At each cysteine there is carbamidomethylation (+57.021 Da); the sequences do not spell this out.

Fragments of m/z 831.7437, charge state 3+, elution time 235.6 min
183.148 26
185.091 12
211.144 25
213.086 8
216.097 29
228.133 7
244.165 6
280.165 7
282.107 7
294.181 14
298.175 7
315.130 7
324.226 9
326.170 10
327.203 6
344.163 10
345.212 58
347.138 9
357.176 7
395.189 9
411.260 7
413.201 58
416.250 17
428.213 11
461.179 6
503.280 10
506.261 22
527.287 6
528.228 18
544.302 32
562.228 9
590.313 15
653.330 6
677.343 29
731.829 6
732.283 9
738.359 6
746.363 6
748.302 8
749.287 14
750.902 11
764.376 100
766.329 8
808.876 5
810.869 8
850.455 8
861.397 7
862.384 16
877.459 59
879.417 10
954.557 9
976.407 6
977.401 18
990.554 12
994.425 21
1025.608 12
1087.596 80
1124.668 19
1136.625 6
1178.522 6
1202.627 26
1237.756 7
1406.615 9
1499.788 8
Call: TNMNTGFLDPSLDPLLSSSSAPTK (confident, 99%)
Molecular formula: C107H173N27O39S
Explained intensity: 76%
Source protein: Histone-lysine N-methyltransferase 2C (KMT2C, Q8NEZ4)
Organism: Homo sapiens
Precursor neutral mass: 2492.209 Da
Stretches of unproven order: T1-N2, G6-D9, P10-S11, P22-K24
Fragment ions: 764.376 -> y8, 1087.596 -> y11, 877.459 -> y9, 413.201 -> internal LDPS, 345.212 -> y3, 544.302 -> y11^2+, 677.343 -> y7, 216.097 -> b2, 1202.627 -> y12, 183.148 -> internal PL-CO, 211.144 -> internal PL, 994.425 -> b9, 977.401 -> b9-NH3, 416.250 -> y4, 862.384 -> b8-NH3, 590.313 -> y6, 749.287 -> b7-NH3, 185.091 -> internal PS, 990.554 -> y10, 326.170 -> internal LDP, 503.280 -> y5, 324.226 -> internal PLL, 1406.615 -> b13, 562.228 -> b5, 347.138 -> b3, 748.302 -> b7-H2O, 1499.788 -> y15, 213.086 -> internal DP, 298.175 -> internal PSL, 280.165 -> internal PSL-H2O, 861.397 -> b8-H2O, 357.176 -> internal SAPT, 411.260 -> internal PLLS, 327.203 -> y3-H2O, 461.179 -> b4, 1178.522 -> b11, 746.363 -> y8-H2O, 976.407 -> b9-H2O

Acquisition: Species of origin: Homo sapiens. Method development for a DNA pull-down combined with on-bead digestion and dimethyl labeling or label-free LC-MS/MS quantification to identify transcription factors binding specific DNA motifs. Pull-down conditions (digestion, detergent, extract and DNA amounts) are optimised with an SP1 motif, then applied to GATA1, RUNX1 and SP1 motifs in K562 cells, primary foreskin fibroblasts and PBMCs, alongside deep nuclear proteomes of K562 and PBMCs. The peptides result from digestion with trypsin. Method used for fragmentation: HCD.